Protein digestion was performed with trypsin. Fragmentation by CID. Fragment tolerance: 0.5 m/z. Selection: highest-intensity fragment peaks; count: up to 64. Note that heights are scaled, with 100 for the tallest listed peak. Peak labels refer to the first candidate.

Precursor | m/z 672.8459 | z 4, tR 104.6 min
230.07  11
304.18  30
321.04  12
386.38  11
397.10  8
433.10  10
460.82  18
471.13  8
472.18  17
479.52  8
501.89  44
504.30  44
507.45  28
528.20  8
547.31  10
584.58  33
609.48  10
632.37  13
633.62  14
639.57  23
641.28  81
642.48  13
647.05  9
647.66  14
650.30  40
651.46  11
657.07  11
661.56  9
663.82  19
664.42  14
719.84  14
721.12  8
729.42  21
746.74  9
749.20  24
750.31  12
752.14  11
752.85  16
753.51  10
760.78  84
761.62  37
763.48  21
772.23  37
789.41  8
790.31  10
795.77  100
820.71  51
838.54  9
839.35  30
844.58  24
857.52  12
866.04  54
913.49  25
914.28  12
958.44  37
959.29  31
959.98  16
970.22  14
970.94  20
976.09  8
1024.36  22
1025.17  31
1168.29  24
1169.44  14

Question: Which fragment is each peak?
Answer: 304.18 = y2 | 433.10 = y3 | 504.30 = y4 | 641.28 = y5 | 772.23 = y6 | 958.44 = y7 | 479.52 = y7++ | 584.58 = y9++ | 763.48 = y10++ | 820.71 = y11++ | 913.49 = y13++ | 609.48 = y13+++ | 970.94 = y14++ | 650.30 = b4 | 749.20 = b5 | 760.78 = b10++ | 866.04 = b12++ | 795.77 = b17+++ | 632.37 = b4-H2O | 642.48 = y5 M+1 | 651.46 = b4 M+1 | 750.31 = b5 M+1

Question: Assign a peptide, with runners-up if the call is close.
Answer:
1) [+229.1629]-EFGSVNGENK[+229.1629]PIWMHAEER (confidence 99%)

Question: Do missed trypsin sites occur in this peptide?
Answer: No, none.

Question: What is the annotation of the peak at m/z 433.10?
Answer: The peak at m/z 433.10 comes from y3, that is, the last 3 residues (EER), charge 1+.

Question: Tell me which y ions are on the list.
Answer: y2, y3, y4, y5, y6, y7, y9, y10, y11, y13 and y14.

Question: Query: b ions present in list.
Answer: b4, b5, b10, b12 and b17.